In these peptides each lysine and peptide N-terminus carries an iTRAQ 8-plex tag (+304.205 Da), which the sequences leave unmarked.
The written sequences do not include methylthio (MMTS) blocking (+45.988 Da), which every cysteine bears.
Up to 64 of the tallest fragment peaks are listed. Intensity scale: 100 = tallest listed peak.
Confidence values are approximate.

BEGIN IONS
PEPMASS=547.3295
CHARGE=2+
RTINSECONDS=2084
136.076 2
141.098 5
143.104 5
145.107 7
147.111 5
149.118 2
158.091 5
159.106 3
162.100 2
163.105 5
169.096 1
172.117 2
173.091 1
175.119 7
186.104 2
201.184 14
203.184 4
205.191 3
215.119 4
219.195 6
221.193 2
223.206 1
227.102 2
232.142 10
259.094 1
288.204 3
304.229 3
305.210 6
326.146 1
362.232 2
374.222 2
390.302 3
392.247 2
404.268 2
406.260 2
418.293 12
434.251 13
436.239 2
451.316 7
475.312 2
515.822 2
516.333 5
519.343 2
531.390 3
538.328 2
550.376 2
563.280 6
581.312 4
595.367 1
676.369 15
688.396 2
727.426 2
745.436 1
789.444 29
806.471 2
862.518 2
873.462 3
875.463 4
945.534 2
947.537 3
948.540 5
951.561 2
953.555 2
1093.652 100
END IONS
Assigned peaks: 175.119: y1 | 232.142: y2 | 563.280: y5 | 676.369: y6 | 418.293: b1 | 531.390: b2 | 862.518: b5 | 158.091: y1-NH3 | 390.302: a1 | 538.328: prec-H2O++ | 1093.652: prec
Candidates, best first: {"ILTTEGR": "85%", "another sequence or form": "15%"}
Modified residues: only the fixed ones | Precursor error: -0.1 ppm | Share of listed intensity explained: 45% | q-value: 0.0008 | Residues whose order the peaks leave open: T3-E5

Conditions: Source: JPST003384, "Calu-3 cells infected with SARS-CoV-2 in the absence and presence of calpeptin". In terms of species, the sample is from Homo sapiens. Sample conditions: strain: Calu-3; material: cells. Digested with trypsin. The mass spectrometer used for acquisition was TripleTOF 5600.